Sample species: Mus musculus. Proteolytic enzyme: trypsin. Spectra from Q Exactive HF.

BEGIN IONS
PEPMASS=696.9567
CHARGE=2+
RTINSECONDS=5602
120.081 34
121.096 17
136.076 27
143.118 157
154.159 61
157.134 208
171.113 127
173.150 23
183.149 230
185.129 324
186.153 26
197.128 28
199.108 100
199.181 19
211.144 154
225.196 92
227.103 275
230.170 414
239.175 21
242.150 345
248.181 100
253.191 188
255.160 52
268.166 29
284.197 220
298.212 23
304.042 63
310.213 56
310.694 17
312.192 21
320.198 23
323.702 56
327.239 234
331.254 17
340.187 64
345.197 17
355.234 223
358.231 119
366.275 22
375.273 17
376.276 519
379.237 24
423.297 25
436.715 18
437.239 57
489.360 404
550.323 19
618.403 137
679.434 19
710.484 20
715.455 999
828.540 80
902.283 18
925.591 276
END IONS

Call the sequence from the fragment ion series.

The neutral mass of the precursor (m/z 696.9567, 2+) is 1391.899 Da.

Reading the y ions from the C-terminus, with water plus a proton (19.018) as the start:
y1 376.276: +357.258 = K(+229.16)
y2 489.360: +113.084 = L/I
y3 618.403: +129.043 = E
y4 715.455: +97.052 = P
y5 828.540: +113.085 = L/I
y6 925.591: +97.051 = P
Subtracting the last y ion from MH+: 467.32 = unidentified residues

From a start of one proton (1.007), the b ions read from the N-terminal end:
b2 185.129: +184.122 = possibly A + L/I
b3 298.212: +113.083 = L/I
b4 355.234: +57.022 = G

Across the two ladders, b 355.234 to the complement of y 925.591: 113.09 = L/I

The steps fix [gap 184.122]LGLPLPELK(+229.16), where a mass stands for residues that they leave open. I and L are not distinguished.

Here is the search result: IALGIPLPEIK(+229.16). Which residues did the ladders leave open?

Gap 184.122 -> IA (184.121)
Calculated mass 1391.895 Da; observed 1391.899 Da.

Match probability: 99%
Interpreted peaks: y4 715.455; y1 376.276; tag ion 230.170; y2 489.360; internal ALG 242.150; b2 185.129; y6 925.591; internal PE 227.103; a4 327.239; internal IP-CO 183.149; b4 355.234; internal LGI 284.197; a2 157.134; internal LG-CO 143.118; internal IP 211.144; y3 618.403; internal LG 171.113; internal PE-CO 199.108; y5 828.540; internal LPE 340.187; internal PLPE 437.239; internal GIP 268.166; b3 298.212; internal PLPEI 550.323